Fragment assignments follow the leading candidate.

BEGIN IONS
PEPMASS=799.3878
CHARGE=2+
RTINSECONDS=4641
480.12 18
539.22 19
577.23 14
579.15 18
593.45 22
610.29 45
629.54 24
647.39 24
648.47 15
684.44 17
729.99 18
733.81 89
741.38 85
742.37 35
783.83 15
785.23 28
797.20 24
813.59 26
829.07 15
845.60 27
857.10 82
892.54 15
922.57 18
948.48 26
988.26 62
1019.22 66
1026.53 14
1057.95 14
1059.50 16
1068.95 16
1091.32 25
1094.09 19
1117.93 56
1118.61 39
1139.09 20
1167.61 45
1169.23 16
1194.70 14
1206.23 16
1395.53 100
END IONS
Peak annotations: 480.12 -> y5+, 579.15 -> y6+, 857.10 -> y8+, 988.26 -> y9+, 1059.50 -> y10+, 539.22 -> b6+, 610.29 -> b7+, 741.38 -> b8+, 1019.22 -> b10+, 1118.61 -> b11+, 1395.53 -> b14+
Candidate peptides:
#1 AVPEAAAMDYVGGYAL, 0.90
Elemental formula: C72H108N16O23S | Theoretical neutral mass: 1596.7494 Da | Explained intensity: 44% | Bond coverage: 6 of 15 | Protein: Oxaloacetate tautomerase FAHD1, mitochondrial (FAHD1, Q6P587) | Location: 81-96 | Species: Homo sapiens | Measured neutral mass: 1596.761 Da

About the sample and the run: Sampled organism(s): Homo sapiens. Sample conditions: strain: ABC-1; material: cells; health: lung adenocarcinoma. The enzyme used for digestion was trypsin. Fragmentation: CID; instrument: LTQ Orbitrap. Fragment m/z values are accurate only to about 0.5.